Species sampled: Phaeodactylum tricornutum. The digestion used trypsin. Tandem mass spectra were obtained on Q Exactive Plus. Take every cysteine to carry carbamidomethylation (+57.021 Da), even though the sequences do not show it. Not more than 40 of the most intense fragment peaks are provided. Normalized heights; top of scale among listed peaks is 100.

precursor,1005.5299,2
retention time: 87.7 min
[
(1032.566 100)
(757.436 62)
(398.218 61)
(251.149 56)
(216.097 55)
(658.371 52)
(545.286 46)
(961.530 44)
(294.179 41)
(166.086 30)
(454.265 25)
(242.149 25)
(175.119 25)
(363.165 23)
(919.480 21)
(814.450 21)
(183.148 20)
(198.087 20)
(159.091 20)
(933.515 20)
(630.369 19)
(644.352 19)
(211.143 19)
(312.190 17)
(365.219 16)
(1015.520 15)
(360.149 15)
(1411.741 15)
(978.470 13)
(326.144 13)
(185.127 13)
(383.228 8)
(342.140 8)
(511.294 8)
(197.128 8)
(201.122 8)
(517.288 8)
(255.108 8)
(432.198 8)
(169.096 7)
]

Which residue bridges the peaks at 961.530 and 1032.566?
For a gap of 71.036, the match is alanine (A), with residue mass 71.037.

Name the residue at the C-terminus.
F, that is, phenylalanine.

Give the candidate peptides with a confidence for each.
LHFFLVGFAPLTAAGSQSF, probability 99%

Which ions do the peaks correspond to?
* 166.086 = y1
* 251.149 = b2
* 398.218 = b3
* 545.286 = b4
* 658.371 = b5
* 757.436 = b6
* 814.450 = b7
* 961.530 = b8
* 1032.566 = b9
* 363.165 = y3-H2O
* 517.288 = a4
* 169.096 = int AP
* 183.148 = int PL-CO
* 198.087 = int SQ-H2O
* 211.143 = int PL
* 216.097 = int SQ
* 294.179 = int PLT-H2O
* 312.190 = int PLT
* 360.149 = int GSQS
* 383.228 = int APLT
* 454.265 = int PLTAA

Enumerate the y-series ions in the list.
y1.

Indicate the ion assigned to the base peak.
m/z 1032.566 is assigned as b9, that is, the first 9 residues (LHFFLVGFA), charge 1+.

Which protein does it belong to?
Tubulin beta chain (PTTT1_LOCUS7008, A0A8J9X3H8), residues 241 to 259 (not unique: other genes encoding it, 1).

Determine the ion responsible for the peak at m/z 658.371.
Peak at m/z 658.371, assigned b5: the first 5 residues (LHFFL), charge 1+.